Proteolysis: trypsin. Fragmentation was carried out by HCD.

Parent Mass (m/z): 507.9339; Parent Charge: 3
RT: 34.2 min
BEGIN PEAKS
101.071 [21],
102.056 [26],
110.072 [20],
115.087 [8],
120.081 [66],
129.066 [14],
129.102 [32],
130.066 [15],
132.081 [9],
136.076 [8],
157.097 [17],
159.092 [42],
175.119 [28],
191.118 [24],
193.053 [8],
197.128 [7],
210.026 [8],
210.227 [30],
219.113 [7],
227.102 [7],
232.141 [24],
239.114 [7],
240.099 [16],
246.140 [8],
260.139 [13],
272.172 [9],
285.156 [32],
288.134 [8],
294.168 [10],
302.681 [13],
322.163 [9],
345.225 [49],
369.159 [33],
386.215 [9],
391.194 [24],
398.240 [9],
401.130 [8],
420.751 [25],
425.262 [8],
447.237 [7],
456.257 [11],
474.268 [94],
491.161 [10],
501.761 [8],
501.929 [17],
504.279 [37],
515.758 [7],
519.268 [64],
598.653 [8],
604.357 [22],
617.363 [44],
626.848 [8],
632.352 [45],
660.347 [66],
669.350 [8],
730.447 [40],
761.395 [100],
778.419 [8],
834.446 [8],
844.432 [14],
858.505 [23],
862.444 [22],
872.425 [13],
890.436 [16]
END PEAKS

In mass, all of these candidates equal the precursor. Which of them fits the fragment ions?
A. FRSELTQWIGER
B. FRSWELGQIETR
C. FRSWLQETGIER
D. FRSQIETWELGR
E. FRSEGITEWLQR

FRSQIETWELGR, choice D. Totals of matched b and y ions: 4 for A, 1 for B, 2 for C, 11 for D and 1 for E.

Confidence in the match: 99%
Peak labels:
101.07  immonium Q
102.06  immonium E
120.08  immonium F
159.09  immonium W
175.12  y1
232.14  y2
260.14  b4++
288.13  internal TW
322.16  y5-NH3++
345.23  y3
456.26  y4-H2O
474.27  y4
501.93  prec-H2O+++
515.76  b8-H2O++
519.27  b4
604.36  a5
632.35  b5
660.35  y5
761.40  b6
834.45  a7
844.43  b7-H2O
862.44  b7
872.43  y7-H2O
890.44  y7